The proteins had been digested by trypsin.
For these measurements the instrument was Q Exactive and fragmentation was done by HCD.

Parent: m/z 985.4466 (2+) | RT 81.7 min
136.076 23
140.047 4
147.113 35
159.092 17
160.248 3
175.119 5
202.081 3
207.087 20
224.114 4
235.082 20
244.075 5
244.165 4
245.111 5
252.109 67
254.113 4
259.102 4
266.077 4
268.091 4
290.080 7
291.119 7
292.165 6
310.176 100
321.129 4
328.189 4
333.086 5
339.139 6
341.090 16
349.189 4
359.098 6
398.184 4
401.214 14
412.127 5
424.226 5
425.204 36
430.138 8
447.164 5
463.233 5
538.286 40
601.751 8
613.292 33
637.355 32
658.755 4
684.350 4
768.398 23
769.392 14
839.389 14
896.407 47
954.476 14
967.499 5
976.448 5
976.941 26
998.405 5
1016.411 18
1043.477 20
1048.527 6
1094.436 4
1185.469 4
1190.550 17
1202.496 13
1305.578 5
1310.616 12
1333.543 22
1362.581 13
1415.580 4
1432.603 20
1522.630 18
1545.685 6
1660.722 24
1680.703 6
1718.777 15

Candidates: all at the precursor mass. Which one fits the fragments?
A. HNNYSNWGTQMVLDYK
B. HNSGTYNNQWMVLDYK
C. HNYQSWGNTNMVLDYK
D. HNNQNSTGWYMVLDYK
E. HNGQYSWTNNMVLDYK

B, sequence HNSGTYNNQWMVLDYK. Matched fragment ions of the b and y series: 14 for A, 18 for B, 14 for C, 14 for D and 14 for E.

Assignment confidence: 99%
What each peak is: {"imm. Y": 136.076, "y1": 147.113, "imm. W": 159.092, "int NS": 202.081, "a2": 224.114, "b2-NH3": 235.082, "b2": 252.109, "int NSG": 259.102, "y2-H2O": 292.165, "y2": 310.176, "b3-H2O": 321.129, "int VLD": 328.189, "b3": 339.139, "y3": 425.204, "y4": 538.286, "b10(2+)": 601.751, "y5": 637.355, "b11-NH3(2+)": 658.755, "y6": 768.398, "y7": 954.476, "p-H2O(2+)": 976.448, "p-NH3(2+)": 976.941, "b9-H2O": 998.405, "b9": 1016.411, "b10-NH3": 1185.469, "b10": 1202.496, "y10": 1310.616, "b11": 1333.543, "b12-NH3": 1415.580, "b12": 1432.603, "b13": 1545.685, "b14": 1660.722, "y14": 1718.777}